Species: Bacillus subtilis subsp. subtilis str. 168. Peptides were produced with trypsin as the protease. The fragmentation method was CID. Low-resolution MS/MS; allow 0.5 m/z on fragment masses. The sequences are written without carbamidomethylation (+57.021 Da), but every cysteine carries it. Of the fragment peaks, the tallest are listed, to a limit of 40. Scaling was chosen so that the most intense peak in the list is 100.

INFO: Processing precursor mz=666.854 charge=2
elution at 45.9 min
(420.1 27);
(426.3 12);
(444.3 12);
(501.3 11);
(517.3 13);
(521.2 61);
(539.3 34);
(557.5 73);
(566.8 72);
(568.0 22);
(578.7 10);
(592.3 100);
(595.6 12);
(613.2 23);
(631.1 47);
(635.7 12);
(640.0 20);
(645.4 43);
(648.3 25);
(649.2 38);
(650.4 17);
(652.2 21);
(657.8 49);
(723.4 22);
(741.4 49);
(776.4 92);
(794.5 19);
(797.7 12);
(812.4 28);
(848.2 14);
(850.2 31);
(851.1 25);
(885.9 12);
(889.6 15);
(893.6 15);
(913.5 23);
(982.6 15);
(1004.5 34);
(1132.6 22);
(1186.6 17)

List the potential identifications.
SIQDLIAATSGEK
Match probability: 99%
Lower-ranked matches: none found

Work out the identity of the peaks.
420.1	y4
426.3	b4-H2O
444.3	b4
521.2	y5
539.3	b5-H2O
566.8	y11 2+
592.3	y6
657.8	precursor-H2O 2+
723.4	b7-H2O
741.4	b7
776.4	y8
794.5	b8-H2O
812.4	b8
889.6	y9
913.5	b9
1004.5	y10
1132.6	y11
1186.6	b12

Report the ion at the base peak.
The ion at m/z 592.3 is y6, corresponding to the last 6 residues (ATSGEK), charge 1+.